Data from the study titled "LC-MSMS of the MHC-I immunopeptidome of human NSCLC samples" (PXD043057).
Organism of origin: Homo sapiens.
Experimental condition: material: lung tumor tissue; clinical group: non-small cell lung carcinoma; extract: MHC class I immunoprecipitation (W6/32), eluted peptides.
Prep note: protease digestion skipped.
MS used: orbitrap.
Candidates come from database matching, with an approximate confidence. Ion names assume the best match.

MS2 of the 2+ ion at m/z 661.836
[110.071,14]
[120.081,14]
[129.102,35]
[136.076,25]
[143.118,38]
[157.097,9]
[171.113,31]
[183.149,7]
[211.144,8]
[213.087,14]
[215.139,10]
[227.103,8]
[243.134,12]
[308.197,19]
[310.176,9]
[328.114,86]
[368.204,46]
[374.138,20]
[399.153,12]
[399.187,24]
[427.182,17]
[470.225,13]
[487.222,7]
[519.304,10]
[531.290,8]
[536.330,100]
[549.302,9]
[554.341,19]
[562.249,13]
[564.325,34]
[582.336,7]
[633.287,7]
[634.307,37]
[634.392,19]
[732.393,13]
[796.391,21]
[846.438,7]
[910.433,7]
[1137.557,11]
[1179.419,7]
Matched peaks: Imm-Y 136.076; a2 143.118; b2 171.113; y2 310.176; y6-CH4SO 732.393; y6 796.391; y7-CH4SO 846.438; y7 910.433
Possible peptides:
* AVIENPEM(+15.99)LKY (90%)
Modifications: oxidation on M8; Elemental formula: C59H95N13O19S; Share of listed intensity explained: 19%; Bond coverage: 4 of 10; Source protein: Protein HIRA (HIRA, P54198); Residues: 394-404; Order not shown by the fragments: A1-V2, I3-E4, P6-L9, K10-Y11